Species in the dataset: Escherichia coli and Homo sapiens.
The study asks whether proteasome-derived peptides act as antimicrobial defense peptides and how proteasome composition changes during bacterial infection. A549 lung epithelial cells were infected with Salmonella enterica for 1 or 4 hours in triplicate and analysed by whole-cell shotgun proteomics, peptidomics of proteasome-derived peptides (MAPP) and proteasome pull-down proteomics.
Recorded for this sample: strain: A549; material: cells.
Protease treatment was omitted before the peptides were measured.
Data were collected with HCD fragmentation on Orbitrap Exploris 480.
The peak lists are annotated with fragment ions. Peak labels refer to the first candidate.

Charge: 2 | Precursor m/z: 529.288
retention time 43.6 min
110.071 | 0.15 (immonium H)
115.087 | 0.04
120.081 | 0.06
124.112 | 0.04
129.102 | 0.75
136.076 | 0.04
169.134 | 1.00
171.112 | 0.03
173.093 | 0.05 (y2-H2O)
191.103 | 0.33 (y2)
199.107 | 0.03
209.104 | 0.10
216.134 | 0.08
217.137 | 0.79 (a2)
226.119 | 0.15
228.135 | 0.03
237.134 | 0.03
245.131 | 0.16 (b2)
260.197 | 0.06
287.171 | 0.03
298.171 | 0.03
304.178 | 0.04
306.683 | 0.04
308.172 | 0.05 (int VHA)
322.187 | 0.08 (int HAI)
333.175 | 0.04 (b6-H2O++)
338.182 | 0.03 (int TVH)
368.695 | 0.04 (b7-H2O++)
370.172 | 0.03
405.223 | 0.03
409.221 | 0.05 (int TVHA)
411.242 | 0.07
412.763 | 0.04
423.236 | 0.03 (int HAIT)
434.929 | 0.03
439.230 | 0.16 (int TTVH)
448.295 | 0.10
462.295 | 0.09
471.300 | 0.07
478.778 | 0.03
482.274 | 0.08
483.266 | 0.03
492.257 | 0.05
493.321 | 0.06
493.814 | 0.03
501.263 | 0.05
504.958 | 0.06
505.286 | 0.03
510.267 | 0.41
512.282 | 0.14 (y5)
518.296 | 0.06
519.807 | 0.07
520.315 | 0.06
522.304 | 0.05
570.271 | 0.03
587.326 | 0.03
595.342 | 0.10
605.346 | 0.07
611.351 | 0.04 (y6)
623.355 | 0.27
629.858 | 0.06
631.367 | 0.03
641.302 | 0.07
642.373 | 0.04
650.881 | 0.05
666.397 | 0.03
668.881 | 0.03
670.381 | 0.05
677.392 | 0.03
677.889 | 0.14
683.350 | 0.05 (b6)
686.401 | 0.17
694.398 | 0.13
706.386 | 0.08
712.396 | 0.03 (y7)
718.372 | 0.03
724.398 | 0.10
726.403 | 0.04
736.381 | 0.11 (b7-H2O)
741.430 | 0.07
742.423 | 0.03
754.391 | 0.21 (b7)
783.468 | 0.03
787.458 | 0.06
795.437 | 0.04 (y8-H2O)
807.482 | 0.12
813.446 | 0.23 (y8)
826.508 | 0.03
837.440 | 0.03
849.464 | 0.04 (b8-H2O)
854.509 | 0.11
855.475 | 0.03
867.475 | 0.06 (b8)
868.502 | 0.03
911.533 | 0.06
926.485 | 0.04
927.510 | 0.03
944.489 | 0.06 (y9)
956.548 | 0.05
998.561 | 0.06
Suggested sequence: LMTTVHAITA
Conf.: 0.99
Chemical formula: C46H80N12O14S; Calculated mass: 1056.5638 Da; Share of listed intensity explained: 32%; Cleavages seen: 8 of 9; Protein: Glyceraldehyde-3-phosphate dehydrogenase (GAPDH, P04406); Measured neutral mass: 1056.561 Da; Residues whose order the peaks leave open: T9-A10